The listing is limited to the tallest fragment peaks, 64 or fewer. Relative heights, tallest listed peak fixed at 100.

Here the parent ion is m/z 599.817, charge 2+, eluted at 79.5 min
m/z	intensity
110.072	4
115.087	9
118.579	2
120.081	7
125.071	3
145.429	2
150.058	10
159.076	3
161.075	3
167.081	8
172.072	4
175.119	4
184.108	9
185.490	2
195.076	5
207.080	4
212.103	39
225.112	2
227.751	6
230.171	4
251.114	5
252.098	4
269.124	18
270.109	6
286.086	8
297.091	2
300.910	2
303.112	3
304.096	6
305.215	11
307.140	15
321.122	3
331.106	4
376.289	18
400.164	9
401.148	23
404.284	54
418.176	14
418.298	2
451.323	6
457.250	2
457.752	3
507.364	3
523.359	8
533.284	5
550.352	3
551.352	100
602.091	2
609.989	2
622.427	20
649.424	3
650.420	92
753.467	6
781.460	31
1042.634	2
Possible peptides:
1. [+304.2071]-VFVMPNGM, 99%
Modifications: a TMTpro tag on the N-terminus; Elemental formula: C48[13C]7H88N10[15N]2O13S2; Calculated mass: 1197.6211 Da; Share of listed intensity explained: 79%; Backbone bonds with an ion: 7 of 7; Taxon: Homo sapiens; Neutral mass: 1197.619 Da; Residues whose order the peaks leave open: none
Fragment assignments: Imm-F at 120.081; y1 at 150.058; internal NG at 172.072; internal PN-CO at 184.108; y2 at 207.080; internal PN at 212.103; internal PNG at 269.124; y3-H2O at 303.112; y3-NH3 at 304.096; cleaved tag at 305.215; y3 at 321.122; a1 at 376.289; y4-H2O at 400.164; y4-NH3 at 401.148; b1 at 404.284; y4 at 418.176; a2 at 523.359; b2 at 551.352; a3 at 622.427; b3 at 650.420; a4 at 753.467; b4 at 781.460

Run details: Sample origin: Homo sapiens. Experimental condition: material: cells. For digestion, trypsin was used. For these spectra the fragmentation method was HCD.